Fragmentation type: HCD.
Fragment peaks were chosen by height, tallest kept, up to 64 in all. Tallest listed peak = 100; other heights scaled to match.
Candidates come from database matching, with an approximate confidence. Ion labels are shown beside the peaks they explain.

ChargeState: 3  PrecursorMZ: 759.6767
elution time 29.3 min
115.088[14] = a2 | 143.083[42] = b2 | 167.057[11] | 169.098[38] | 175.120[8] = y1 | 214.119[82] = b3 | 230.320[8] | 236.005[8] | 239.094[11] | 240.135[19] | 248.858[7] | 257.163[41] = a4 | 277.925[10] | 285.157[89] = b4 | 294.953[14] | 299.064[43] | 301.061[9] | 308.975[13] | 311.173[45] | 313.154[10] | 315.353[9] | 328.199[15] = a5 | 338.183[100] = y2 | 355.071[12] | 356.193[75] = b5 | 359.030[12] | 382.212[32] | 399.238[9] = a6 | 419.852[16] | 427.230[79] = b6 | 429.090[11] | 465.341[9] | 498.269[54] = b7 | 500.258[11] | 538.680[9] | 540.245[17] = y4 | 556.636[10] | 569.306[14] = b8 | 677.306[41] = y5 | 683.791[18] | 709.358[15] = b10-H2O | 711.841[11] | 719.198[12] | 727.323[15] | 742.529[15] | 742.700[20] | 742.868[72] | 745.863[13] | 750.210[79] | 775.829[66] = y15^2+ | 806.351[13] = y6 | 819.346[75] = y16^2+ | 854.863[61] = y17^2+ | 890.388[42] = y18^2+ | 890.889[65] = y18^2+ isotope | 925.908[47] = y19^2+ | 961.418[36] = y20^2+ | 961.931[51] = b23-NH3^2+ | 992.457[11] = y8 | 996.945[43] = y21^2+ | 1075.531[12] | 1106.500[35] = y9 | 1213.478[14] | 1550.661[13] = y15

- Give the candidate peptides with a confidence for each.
  AAAAAAAAASGGAGSDNSVEHSDYR (high, 99%)

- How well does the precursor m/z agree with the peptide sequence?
  With a calculated m/z of 759.6757, the error comes to +1.3 ppm.